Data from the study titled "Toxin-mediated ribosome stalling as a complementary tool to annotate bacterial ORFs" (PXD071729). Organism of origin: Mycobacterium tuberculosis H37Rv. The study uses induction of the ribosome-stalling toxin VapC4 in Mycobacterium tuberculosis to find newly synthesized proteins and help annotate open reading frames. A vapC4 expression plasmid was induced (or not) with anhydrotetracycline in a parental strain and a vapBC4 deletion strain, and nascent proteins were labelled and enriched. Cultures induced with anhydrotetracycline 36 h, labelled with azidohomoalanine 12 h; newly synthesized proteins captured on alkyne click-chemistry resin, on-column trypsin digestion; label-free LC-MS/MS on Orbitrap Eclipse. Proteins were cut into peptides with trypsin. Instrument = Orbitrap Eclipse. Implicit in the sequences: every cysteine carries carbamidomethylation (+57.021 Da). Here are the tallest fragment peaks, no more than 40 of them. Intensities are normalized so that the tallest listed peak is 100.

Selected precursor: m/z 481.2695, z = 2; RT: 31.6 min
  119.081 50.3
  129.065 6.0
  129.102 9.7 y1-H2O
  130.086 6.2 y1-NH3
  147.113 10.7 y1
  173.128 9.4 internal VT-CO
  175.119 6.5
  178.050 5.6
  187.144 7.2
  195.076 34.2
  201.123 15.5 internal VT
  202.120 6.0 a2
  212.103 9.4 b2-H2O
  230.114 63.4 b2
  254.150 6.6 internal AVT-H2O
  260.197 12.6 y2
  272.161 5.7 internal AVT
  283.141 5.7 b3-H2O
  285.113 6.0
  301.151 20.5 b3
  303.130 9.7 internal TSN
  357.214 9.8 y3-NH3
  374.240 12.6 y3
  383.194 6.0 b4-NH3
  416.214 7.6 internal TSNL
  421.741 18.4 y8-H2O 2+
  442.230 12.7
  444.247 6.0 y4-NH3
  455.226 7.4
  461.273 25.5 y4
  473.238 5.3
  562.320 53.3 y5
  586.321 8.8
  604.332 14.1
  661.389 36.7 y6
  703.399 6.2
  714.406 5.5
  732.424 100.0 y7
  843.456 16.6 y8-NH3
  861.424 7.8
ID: TQAVTSNLK
P(correct): 0.99
Mods: none
Calculated monoisotopic mass: 960.5240 Da
Cleavages seen: 7 of 8
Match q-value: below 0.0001
Taxon: Mycobacterium tuberculosis
Residues the ladder does not order: T1-Q2